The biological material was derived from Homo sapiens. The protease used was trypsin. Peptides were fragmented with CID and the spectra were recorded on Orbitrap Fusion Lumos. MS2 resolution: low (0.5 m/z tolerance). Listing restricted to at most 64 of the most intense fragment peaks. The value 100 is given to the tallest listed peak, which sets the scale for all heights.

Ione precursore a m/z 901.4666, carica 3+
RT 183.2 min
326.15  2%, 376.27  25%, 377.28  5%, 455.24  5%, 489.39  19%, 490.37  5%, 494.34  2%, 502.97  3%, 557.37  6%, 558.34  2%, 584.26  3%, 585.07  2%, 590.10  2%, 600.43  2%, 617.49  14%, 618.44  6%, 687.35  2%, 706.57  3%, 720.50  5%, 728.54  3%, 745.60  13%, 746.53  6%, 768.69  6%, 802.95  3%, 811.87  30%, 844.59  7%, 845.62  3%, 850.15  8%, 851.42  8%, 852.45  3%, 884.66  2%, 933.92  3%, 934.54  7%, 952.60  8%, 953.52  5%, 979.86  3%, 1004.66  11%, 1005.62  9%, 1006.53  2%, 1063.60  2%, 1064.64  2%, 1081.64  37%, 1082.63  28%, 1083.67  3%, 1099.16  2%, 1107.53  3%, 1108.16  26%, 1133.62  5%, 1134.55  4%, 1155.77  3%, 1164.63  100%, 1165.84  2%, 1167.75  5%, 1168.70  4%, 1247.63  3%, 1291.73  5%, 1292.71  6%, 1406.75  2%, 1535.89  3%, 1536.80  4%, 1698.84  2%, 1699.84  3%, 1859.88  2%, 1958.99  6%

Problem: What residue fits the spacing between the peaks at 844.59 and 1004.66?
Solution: The two peaks differ by 160.07; this matches cysteine (C) with carbamidomethylation, residue mass 160.03.

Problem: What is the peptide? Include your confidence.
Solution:
* [TMT6plex]-EVVYMTEPIDEYC[Carbamidomethyl]VQQLK[TMT6plex] (99%)

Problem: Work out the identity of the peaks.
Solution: 376.27 -> y(1) | 377.28 -> y(1)+i | 489.39 -> y(2) | 490.37 -> y(2)+i | 502.97 -> y(6)^2 | 557.37 -> b(3) | 558.34 -> b(3)+i | 617.49 -> y(3) | 618.44 -> y(3)+i | 706.57 -> y(9)^2 | 720.50 -> b(4) | 728.54 -> y(4)-NH3 | 745.60 -> y(4) | 746.53 -> y(4)+i | 811.87 -> y(11)^2 | 844.59 -> y(5) | 845.62 -> y(5)+i | 850.15 -> b(12)^2 | 851.42 -> b(5) | 852.45 -> b(5)+i | 934.54 -> b(6)-H2O | 952.60 -> b(6) | 953.52 -> b(6)+i | 1004.66 -> y(6) | 1005.62 -> y(6)+i | 1063.60 -> b(7)-H2O | 1064.64 -> b(7)-H2O+i | 1081.64 -> b(7) | 1082.63 -> b(7)+i | 1107.53 -> b(16)^2 | 1167.75 -> y(7) | 1168.70 -> y(7)+i | 1291.73 -> b(9) | 1406.75 -> b(10) | 1535.89 -> b(11) | 1698.84 -> b(12) | 1699.84 -> b(12)+i